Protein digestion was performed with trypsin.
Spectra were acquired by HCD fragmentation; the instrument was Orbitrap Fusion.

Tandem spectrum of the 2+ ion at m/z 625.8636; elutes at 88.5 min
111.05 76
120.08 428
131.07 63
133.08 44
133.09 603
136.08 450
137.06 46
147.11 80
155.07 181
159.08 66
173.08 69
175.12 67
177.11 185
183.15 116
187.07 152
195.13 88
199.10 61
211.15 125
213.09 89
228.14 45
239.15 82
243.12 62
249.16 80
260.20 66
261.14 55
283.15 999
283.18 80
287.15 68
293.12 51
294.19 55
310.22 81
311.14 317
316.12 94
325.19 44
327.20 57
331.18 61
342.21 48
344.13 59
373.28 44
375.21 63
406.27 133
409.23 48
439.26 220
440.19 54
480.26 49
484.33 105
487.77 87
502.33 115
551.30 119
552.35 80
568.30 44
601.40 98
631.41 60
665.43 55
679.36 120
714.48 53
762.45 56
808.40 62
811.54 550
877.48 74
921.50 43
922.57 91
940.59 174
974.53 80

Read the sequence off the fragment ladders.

The precursor at m/z 625.8636, charge 2+, has a neutral mass of 1249.713 Da.

Series: y; read from: C-terminus; start: water plus a proton (19.018):
y1 147.11: +128.09 = K
y2 260.20: +113.09 = L/I
y3 373.28: +113.08 = L/I
y4 502.33: +129.05 = E
y5 601.40: +99.07 = V
y6 714.48: +113.08 = L/I
y7 811.54: +97.06 = P
y8 940.59: +129.05 = E
How far from the last y ion to MH+? 310.13 = a gap, perhaps F + Y

Series: b; read from: N-terminus; start: a proton (1.007):
b2 311.14: +310.13 = a gap, perhaps F + Y
b3 440.19: +129.05 = E

What the steps support is (310.13 Da)EPLVELLK; they leave the rest open. I and L are not distinguished.

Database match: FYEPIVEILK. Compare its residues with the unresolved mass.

Gap 310.13 -> FY (310.132)
Calculated mass 1249.696 Da; observed 1249.713 Da.

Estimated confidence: 99%
Fragment ions: 120.08 = immonium F | 136.08 = immonium Y | 147.11 = y1 | 183.15 = int(PI-CO) | 211.15 = int(PI) | 260.20 = y2 | 283.15 = a2 | 293.12 = int(YE) | 310.22 = int(PIV) | 311.14 = b2 | 342.21 = int(IVE) | 373.28 = y3 | 406.27 = y7++ | 439.26 = int(EPIV) | 440.19 = b3 | 502.33 = y4 | 552.35 = int(PIVEI) | 601.40 = y5 | 665.43 = int(PIVEIL) | 714.48 = y6 | 811.54 = y7 | 922.57 = y8-H2O | 940.59 = y8